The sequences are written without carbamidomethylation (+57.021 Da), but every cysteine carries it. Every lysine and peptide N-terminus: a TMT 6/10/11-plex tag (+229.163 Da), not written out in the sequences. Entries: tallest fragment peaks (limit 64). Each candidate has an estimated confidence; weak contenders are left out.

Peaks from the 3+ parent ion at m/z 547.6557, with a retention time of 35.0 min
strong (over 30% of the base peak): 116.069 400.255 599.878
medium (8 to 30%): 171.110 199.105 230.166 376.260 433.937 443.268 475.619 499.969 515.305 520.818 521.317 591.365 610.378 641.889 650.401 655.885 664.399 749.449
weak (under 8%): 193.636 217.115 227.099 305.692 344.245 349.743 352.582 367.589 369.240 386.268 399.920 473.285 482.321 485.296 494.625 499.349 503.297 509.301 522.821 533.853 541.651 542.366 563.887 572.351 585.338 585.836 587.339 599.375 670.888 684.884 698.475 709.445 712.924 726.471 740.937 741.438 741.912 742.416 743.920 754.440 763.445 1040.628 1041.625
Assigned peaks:
116.069,y1 +P
217.115,y2 +T
386.268,b1 +R
193.636,b1++
499.349,b2 +I
726.471,b4 +QV
542.366,b5++ +K
599.878,b6++ +D
664.399,b7++ +E
712.924,b8++ +P
763.445,b9++ +T
199.105,y2-H2O
482.321,b2-NH3
610.378,b3-NH3
305.692,b3-NH3++
709.445,b4-NH3
533.853,b5-NH3++
591.365,b6-NH3++
655.885,b7-NH3++
754.440,b9-H2O++
698.475,a4
541.651,precursor-H2O+++
572.351,internal VKD
230.166,intact tag
Peptide candidates:
- RIQVKDEPTP	0.99
Modified residues: only the fixed ones
Chemical formula: C67[13C]8H127N17[15N]2O21
Bonds covered: 8 of 9
Protein: Dehydrogenase/reductase SDR family member 13 (Dhrs13, Q5SS80)
Protein positions: 367-376
Organism: Mus musculus
Order not shown by the fragments: Q3-V4

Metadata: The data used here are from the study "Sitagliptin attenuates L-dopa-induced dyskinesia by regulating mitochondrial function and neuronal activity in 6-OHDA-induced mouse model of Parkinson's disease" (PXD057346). The sample material stems from Mus musculus. Proteins were cut into peptides with trypsin. Run on Orbitrap Exploris 240, fragmented with HCD.